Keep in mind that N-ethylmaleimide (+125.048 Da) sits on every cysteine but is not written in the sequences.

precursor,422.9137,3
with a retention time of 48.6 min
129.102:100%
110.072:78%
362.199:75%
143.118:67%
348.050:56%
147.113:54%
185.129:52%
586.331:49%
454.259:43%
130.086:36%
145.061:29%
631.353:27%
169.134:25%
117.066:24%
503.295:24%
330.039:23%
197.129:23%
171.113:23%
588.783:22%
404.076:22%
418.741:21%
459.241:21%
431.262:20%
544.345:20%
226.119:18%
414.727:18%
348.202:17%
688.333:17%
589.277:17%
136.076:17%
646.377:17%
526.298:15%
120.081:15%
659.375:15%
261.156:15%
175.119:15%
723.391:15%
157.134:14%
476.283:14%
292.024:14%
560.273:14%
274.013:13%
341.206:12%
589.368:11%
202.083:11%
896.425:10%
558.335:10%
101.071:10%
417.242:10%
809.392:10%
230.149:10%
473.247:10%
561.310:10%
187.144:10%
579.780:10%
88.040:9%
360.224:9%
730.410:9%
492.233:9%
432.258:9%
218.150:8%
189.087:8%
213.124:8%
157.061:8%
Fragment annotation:
y1 +K	147.113
y2 +N	261.156
y3 +V	360.224
y4 +A	431.262
y5 +I	544.345
y6^2+ +H	341.206
b4	473.247
b5 +L	586.331
b6 +H	723.391
b6^2+	362.199
b7^2+ +I	418.741
b8^2+ +A	454.259
y1-H2O	129.102
y1-NH3	130.086
y8-H2O^2+	432.258
a5	558.335
prec-NH3^3+	417.242
immonium Q	101.071
immonium H	110.072
Potential peptides:
- RQTSLHIAVNK (confidence 0.99)
Molecular formula: C54H95N19O16
Theoretical neutral mass: 1265.7204 Da
Precursor mass error: -0.9 ppm
Intensity explained: 42%
Protein match: E3 ubiquitin-protein ligase mind-bomb (mib1, Q9VUX2)
Protein positions: 634-644
Organism: Drosophila melanogaster

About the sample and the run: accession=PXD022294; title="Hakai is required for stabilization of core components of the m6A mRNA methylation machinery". Derived from Drosophila melanogaster. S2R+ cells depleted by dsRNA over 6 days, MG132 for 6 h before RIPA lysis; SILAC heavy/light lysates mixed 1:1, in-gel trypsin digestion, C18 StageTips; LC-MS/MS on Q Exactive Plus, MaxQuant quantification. Sample details: strain: S2R+; material: cells; genotype: control knockdown (lacZ dsRNA). Digestion enzyme: trypsin. Acquisition details: instrument Q Exactive Plus, fragmentation HCD.